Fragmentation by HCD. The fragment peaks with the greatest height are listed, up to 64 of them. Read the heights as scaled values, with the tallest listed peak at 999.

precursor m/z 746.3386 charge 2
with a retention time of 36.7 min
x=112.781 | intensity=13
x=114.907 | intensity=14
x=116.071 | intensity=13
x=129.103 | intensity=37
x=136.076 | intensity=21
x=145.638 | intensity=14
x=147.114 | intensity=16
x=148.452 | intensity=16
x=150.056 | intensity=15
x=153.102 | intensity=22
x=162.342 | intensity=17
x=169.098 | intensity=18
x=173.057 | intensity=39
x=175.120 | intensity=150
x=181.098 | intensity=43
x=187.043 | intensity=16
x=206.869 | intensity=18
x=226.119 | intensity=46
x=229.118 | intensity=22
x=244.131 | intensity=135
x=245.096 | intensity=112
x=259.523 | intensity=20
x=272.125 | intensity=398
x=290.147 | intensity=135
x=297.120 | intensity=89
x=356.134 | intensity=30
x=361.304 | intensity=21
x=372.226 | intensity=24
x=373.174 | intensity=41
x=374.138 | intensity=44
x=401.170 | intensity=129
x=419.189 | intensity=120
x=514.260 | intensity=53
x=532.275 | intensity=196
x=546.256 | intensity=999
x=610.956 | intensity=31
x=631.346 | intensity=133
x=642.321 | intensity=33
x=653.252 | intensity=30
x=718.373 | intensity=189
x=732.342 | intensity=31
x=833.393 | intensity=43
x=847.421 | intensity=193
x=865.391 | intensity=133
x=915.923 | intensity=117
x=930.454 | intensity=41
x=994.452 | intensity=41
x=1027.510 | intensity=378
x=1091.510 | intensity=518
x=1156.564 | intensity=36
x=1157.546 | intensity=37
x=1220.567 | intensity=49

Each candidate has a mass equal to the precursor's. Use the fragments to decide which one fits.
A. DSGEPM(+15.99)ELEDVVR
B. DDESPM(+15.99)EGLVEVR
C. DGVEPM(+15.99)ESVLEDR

It's C: DGVEPM(+15.99)ESVLEDR. Matched b and y ions per candidate: 1 for A, 1 for B and 14 for C.

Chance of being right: 99%
Labelled peaks: 173.06 b2, 175.12 y1, 229.12 internal VE, 244.13 a3, 245.10 internal PM(+15.99), 272.13 b3, 290.15 y2, 373.17 a4, 374.14 internal EPM(+15.99), 401.17 b4, 419.19 y3, 514.26 y4-18, 532.28 y4, 546.26 y9^2, 631.35 y5, 718.37 y6, 847.42 y7, 930.45 y8-64, 994.45 y8, 1027.51 y9-64, 1091.51 y9, 1220.57 y10